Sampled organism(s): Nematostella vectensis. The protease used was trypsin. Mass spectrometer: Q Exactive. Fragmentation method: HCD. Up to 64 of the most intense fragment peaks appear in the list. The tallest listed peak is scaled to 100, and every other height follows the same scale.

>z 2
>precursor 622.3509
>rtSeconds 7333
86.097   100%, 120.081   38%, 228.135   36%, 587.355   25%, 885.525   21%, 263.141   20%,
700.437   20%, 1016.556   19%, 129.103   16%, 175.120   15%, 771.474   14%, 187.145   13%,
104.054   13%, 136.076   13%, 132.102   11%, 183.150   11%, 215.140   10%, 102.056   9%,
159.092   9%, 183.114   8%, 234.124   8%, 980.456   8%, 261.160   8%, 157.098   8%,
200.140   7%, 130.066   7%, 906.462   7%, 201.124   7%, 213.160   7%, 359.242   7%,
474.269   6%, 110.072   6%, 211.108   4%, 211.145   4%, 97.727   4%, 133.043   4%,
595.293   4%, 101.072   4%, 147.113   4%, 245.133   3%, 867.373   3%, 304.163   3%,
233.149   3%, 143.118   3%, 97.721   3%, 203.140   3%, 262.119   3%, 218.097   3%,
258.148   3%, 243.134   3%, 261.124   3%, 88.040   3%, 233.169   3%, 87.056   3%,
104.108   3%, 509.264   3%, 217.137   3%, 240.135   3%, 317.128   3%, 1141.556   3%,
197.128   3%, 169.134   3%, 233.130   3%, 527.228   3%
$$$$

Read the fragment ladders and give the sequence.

The precursor has m/z 622.3509 and charge 2+, which gives a neutral mass of 1242.687 Da.

y ions read from the C-terminal end; the starting point is water plus a proton (19.018):
y1 175.120: +156.102 = R
y3 359.242: +184.122 = a gap that may be A + L/I (this step gives no order)
y4 474.269: +115.027 = D
y5 587.355: +113.086 = L/I
y6 700.437: +113.082 = L/I
y7 771.474: +71.037 = A
y8 885.525: +114.051 = N
y9 1016.556: +131.031 = M
Step from the last y ion to MH+: 227.14 = a gap that may be A + R, or L/I + N, or Q + V (this step gives no order)

Sequence with mass gaps: <227.14>MNALLD<184.122>R. I and L are not distinguished.

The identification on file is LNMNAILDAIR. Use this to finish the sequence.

227.14 = LN (calculated 227.127)
184.122 = AI (calculated 184.121)
Whole peptide: calculated 1242.675 Da, measured 1242.687.

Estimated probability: 99%
Interpreted peaks: y1 = 175.12, y3 = 359.24, y4 = 474.27, y5 = 587.36, y6 = 700.44, y7 = 771.47, y8 = 885.53, y9 = 1016.56, b2 = 228.14, b2-NH3 = 211.11, b5-NH3 = 527.23, a2 = 200.14, MNA internal = 317.13, imm(L/I) = 86.10, imm(N) = 87.06, imm(D) = 88.04, imm(M) = 104.05